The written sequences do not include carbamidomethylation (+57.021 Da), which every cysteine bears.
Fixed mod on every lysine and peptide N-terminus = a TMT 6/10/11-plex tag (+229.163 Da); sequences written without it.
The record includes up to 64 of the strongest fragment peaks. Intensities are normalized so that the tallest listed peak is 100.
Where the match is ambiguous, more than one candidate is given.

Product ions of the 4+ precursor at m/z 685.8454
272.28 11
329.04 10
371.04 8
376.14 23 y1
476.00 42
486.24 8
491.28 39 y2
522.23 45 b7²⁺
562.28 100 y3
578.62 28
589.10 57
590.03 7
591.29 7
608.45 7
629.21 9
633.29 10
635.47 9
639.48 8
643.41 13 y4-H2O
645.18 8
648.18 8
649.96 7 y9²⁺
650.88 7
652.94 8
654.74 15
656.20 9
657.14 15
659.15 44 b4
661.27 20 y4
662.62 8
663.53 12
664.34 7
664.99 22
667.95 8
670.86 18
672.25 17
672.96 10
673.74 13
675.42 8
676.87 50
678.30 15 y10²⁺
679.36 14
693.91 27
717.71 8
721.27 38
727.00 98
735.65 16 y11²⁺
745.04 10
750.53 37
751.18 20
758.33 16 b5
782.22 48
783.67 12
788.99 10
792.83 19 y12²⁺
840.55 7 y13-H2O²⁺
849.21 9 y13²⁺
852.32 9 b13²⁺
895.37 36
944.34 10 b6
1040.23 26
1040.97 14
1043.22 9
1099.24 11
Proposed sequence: EENGVWVLNDGNFDNFVADK
ID confidence: 99%
Mods: only the fixed ones; Molecular formula: C117[13C]8H184N28[15N]2O39; Calculated mass: 2739.3546 Da; Mass error: -0.8 ppm; Explained intensity: 31%; Bond coverage: 13 of 19; Protein match: Protein disulfide-isomerase A4 (Pdia4, P08003); Location: 53-72; Taxon: Mus musculus; Order not fixed by the main ion series: E1-G4, N12-F13, D14-F16

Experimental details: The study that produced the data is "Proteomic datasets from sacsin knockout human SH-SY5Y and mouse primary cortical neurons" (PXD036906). Material from Mus musculus was analysed. The peptides result from digestion with trypsin. The spectra were recorded with CID fragmentation. Expect fragment mass errors of up to 0.5 m/z.